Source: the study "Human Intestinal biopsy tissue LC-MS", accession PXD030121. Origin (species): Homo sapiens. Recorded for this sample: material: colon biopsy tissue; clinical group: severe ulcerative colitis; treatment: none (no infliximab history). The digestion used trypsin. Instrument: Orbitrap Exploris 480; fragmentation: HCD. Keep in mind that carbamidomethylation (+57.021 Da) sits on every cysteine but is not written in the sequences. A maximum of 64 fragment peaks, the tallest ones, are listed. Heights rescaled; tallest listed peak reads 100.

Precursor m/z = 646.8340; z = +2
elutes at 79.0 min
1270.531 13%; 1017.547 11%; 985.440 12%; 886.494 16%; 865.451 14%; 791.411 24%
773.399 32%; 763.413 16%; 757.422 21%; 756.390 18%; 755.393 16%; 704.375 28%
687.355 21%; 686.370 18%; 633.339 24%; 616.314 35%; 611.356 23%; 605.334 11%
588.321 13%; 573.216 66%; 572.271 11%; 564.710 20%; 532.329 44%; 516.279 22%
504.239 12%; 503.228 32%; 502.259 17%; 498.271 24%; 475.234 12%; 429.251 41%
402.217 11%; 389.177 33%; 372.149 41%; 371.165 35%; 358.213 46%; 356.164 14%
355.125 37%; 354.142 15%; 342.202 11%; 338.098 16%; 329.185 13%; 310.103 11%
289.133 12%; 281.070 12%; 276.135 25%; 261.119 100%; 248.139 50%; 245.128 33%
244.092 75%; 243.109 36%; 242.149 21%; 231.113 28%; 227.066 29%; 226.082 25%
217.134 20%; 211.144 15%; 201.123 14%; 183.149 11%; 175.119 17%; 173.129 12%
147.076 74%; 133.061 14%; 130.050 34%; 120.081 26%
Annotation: y(1) +Q 147.076, y(2) +N 261.119, y(3) +Q 389.177, y(4) +I 502.259, y(9) 1017.547, b(2) +QF 276.135, b(5) +PFL 633.339, b(6) +A 704.375, b(7) +S 791.411, y(1)-NH3 130.050, y(2)-H2O 243.109, y(2)-NH3 244.092, y(3)-H2O 371.165, y(3)-NH3 372.149, y(5)-NH3 572.271, y(7)-NH3 756.390, b(3)-NH3 356.164, b(4)-NH3 503.228, b(5)-NH3 616.314, b(6)-H2O 686.370, b(6)-NH3 687.355, b(7)-H2O 773.399, a(2) 248.139, a(7) 763.413, int. SI-CO 173.129, int. SI 201.123, int. FP-CO 217.134, int. IQ 242.149, int. FP 245.128, int. PFL 358.213, int. PFLA 429.251, int. PFLAS 516.279, imm(F) 120.081
Leading candidate: QFPFLASIQNQ 99%
Bond coverage: 7 of 10
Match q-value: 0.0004
Protein: Azurocidin (AZU1, P20160)
Position in protein: 37-47
Specificity: one end was not made by the enzyme
Order taken from the database: Q1-F2, P3-L5